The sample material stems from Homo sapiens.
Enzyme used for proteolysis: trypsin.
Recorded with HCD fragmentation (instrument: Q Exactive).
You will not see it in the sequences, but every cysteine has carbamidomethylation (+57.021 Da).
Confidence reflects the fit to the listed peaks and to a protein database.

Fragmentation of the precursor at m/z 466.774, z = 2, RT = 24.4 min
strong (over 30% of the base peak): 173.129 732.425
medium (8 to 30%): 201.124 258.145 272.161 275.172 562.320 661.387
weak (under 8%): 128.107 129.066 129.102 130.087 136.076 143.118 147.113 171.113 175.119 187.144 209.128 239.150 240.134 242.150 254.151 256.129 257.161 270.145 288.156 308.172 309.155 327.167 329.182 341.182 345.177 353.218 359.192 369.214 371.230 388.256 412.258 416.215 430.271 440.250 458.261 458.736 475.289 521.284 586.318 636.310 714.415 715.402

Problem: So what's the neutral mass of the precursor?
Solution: The calculation (m/z − 1.00728) × 2 returns 931.533 Da.

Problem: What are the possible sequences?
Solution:
- SIAVSSIQK (99%)

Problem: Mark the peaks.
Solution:
129.10	y1-H2O
130.09	y1-NH3
143.12	int. AV-CO
147.11	y1
171.11	int. AV
173.13	a2
201.12	b2
242.15	int. IQ
254.15	b3-H2O
257.16	y2-H2O
258.15	y2-NH3
270.15	int. SSI-H2O
272.16	b3
275.17	y2
288.16	int. SSI
329.18	int. SIQ
345.18	int. AVSS
353.22	b4-H2O
371.23	b4
388.26	y3
416.22	int. SSIQ
440.25	b5-H2O
458.26	b5
475.29	y4
562.32	y5
661.39	y6
714.42	y7-H2O
715.40	y7-NH3
732.43	y7